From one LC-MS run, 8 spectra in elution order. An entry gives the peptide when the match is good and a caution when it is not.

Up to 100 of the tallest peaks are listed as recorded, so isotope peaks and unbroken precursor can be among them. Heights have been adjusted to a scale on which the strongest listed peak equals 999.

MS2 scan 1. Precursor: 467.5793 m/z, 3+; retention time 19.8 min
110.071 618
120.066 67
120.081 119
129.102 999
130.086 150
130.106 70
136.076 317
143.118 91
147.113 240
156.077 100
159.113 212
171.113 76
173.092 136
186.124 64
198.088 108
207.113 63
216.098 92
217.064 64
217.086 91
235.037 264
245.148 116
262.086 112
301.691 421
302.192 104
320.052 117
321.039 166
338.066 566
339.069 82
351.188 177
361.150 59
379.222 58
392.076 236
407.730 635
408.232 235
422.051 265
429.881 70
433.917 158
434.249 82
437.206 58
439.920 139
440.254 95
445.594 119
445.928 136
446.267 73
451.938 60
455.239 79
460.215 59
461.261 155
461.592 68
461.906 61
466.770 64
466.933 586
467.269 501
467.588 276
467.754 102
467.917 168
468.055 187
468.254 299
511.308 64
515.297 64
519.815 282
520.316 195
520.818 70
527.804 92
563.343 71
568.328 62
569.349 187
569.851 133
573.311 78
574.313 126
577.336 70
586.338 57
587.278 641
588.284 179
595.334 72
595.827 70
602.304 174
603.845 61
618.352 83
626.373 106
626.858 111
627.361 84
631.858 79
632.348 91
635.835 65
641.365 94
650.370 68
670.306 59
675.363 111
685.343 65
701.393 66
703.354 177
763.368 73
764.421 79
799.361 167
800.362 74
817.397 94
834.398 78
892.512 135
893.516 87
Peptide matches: no reliable match

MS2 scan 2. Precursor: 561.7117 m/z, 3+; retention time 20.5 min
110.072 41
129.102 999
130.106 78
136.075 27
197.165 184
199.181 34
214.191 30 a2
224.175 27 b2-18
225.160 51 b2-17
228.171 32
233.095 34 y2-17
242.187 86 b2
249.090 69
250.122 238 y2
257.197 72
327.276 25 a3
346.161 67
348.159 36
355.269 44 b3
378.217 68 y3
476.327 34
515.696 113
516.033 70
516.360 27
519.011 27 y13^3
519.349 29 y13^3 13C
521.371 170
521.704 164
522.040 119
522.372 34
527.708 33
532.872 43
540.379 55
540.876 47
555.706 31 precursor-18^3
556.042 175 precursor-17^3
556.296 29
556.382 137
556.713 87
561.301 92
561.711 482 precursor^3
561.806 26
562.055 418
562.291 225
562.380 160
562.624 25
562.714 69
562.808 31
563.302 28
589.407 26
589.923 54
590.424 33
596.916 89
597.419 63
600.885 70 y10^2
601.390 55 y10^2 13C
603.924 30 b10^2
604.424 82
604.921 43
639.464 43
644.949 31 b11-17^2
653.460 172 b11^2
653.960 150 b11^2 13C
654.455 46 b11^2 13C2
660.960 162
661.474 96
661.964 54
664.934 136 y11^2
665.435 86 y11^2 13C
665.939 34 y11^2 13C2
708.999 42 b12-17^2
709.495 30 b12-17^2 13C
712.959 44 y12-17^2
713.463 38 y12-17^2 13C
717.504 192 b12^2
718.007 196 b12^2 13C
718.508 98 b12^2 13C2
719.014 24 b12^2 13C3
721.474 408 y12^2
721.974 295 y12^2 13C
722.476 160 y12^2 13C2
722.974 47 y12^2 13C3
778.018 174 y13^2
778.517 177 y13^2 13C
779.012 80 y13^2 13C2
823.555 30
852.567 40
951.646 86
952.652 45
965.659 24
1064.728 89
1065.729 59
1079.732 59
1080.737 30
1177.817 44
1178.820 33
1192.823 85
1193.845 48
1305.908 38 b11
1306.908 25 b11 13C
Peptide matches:
- KILKVIRKNLVKKC: 50%
- KILKVIRKNIVKKC: 50%
Leucine and isoleucine cannot be told apart here.

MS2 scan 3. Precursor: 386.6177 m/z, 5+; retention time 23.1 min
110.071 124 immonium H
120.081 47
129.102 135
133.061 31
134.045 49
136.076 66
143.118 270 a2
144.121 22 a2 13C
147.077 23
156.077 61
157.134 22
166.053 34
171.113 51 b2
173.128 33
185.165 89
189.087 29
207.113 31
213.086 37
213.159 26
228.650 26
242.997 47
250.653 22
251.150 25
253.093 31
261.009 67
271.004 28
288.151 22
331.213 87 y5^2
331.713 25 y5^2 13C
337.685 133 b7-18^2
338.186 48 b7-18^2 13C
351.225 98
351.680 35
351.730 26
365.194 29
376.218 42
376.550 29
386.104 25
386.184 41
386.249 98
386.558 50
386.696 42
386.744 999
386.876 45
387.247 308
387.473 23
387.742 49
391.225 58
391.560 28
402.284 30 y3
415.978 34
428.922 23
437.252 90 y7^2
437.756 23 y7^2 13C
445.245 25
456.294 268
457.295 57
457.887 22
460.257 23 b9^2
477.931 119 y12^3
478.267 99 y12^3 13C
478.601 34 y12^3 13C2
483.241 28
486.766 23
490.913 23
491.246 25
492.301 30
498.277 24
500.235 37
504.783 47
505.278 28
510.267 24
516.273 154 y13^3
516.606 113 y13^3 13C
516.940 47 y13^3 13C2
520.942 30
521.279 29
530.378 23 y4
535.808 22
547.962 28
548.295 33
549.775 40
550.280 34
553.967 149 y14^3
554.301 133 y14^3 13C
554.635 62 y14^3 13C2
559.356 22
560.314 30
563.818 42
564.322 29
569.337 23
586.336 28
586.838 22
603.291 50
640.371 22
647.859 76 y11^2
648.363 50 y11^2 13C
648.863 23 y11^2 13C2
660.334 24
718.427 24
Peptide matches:
- GLVLDHGARHPDMKKRV: 98%
Chemical formula: C83H141N29O22S | Bond coverage: 10 of 16

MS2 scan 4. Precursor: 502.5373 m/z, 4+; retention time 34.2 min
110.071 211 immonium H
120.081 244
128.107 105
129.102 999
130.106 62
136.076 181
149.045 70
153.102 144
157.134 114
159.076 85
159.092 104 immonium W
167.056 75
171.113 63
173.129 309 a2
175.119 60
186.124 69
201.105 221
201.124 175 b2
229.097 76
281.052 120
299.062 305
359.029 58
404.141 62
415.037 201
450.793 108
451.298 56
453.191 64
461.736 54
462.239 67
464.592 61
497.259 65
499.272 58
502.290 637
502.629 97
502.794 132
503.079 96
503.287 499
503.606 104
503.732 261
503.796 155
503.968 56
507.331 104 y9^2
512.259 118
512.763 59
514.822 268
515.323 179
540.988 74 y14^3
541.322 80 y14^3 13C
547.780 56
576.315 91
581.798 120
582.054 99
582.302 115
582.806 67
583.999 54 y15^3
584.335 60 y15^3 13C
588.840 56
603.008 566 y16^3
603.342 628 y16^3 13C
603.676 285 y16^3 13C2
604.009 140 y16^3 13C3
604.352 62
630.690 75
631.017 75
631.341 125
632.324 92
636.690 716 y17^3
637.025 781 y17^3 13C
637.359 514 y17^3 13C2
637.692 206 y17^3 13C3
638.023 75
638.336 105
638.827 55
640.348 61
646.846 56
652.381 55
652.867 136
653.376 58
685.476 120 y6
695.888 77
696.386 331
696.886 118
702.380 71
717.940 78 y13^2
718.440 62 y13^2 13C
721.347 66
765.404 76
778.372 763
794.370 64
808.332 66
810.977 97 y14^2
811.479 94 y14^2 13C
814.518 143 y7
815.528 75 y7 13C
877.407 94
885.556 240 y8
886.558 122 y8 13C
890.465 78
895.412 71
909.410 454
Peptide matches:
- VTGEWGRAHKAEGKVRLL: 99%
Chemical formula: C89H147N29O24 | Bond coverage: 9 of 17

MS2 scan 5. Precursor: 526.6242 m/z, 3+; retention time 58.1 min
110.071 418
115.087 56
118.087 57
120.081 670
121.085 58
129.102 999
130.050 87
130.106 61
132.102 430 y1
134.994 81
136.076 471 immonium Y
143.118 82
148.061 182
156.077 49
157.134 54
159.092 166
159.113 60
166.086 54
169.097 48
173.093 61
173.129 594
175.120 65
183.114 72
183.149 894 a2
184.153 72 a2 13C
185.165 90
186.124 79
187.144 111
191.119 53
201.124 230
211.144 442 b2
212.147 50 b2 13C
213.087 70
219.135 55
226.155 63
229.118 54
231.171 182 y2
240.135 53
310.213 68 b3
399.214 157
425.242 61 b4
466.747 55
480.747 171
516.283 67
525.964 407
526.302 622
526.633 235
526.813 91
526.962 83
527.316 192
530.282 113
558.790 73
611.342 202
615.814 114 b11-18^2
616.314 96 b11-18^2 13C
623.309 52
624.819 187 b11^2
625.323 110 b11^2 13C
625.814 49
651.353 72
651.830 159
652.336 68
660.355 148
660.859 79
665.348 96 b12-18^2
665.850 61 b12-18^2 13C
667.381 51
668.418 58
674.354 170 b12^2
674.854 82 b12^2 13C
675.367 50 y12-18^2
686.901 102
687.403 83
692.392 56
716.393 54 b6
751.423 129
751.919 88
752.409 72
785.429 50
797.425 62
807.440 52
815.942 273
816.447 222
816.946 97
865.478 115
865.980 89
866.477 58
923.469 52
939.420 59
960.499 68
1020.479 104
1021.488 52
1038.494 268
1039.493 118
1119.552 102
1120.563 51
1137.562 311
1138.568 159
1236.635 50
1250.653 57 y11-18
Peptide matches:
- PIVDKYKDMGTVVL: 98%
Chemical formula: C72H120N16O21S | Bond coverage: 7 of 13

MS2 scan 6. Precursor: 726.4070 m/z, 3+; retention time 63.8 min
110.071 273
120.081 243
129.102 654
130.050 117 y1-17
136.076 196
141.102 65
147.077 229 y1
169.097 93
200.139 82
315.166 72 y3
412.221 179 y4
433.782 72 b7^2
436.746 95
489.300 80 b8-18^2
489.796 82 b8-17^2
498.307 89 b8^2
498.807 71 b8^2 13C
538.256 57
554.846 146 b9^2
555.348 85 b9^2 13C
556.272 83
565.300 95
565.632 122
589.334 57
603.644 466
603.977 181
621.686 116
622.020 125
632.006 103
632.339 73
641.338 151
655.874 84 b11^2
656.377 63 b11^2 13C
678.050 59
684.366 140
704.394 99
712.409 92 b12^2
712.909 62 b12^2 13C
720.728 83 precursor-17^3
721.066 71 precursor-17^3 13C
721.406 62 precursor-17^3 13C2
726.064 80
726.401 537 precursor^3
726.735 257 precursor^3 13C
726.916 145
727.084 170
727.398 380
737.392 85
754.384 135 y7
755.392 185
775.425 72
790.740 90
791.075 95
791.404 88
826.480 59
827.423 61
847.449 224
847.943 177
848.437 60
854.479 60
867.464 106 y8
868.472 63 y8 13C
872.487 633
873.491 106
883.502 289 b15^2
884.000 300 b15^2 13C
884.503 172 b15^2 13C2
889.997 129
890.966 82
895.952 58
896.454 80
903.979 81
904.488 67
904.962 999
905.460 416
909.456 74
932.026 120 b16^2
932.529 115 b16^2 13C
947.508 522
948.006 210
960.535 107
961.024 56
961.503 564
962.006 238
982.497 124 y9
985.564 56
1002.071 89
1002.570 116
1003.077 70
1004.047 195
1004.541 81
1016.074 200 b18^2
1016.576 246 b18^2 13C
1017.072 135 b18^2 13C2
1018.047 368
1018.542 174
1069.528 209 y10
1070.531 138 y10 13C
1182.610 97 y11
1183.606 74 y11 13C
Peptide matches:
- (ac)-ALKRINKELSDLARDPPAQ: 98%
Chemical formula: C94H161N29O30 | Bond coverage: 9 of 18

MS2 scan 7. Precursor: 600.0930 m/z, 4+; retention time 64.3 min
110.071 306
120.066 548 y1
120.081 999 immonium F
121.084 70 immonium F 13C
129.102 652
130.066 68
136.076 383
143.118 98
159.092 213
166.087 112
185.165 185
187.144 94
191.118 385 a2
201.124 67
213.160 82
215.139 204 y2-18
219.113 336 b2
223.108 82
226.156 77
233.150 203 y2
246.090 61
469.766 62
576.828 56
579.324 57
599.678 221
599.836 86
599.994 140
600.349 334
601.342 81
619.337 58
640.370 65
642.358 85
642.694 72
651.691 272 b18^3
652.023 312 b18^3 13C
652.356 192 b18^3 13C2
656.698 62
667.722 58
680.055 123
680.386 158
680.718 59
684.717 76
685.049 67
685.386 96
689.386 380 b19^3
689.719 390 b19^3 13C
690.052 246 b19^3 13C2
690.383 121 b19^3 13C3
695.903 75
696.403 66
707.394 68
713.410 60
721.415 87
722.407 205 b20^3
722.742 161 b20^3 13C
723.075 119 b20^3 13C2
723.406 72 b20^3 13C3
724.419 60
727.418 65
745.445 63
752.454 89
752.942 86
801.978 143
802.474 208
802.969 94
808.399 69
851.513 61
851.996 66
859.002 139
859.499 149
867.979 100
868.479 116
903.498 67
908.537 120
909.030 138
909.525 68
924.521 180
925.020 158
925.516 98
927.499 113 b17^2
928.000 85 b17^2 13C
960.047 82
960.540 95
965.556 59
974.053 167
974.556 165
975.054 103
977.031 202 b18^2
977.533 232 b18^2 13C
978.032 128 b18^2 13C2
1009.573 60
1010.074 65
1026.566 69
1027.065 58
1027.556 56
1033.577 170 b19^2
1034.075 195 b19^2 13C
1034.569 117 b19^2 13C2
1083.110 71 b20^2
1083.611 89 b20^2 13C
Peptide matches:
- FAMNVGKARGFFKKGDVVIVLT: 90%
Chemical formula: C112H181N29O27S | Bond coverage: 6 of 21

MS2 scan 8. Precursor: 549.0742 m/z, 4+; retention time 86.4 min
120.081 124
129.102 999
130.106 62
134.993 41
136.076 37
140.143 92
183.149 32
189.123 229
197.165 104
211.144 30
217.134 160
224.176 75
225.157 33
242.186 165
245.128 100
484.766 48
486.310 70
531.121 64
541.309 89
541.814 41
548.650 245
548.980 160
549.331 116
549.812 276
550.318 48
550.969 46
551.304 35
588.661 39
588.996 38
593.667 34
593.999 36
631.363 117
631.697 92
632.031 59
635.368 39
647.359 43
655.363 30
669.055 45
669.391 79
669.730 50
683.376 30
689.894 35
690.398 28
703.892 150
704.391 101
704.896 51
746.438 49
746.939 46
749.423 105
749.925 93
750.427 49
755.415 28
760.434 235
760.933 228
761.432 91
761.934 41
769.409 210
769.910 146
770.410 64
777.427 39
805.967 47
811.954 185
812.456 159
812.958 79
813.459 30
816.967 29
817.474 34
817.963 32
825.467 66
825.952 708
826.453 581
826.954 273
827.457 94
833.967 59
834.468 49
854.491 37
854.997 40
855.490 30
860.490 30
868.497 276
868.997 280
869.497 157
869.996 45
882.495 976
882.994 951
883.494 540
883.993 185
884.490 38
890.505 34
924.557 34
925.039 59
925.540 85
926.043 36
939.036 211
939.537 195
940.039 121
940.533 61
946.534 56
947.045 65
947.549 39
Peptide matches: no reliable match

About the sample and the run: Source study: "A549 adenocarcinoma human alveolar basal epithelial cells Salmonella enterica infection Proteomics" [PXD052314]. Species listed for the study: Escherichia coli and Homo sapiens. The sample: strain: A549; material: cells. Peptides analyzed as is, no protease digest. Instrument: Orbitrap Exploris 480; fragmentation: HCD.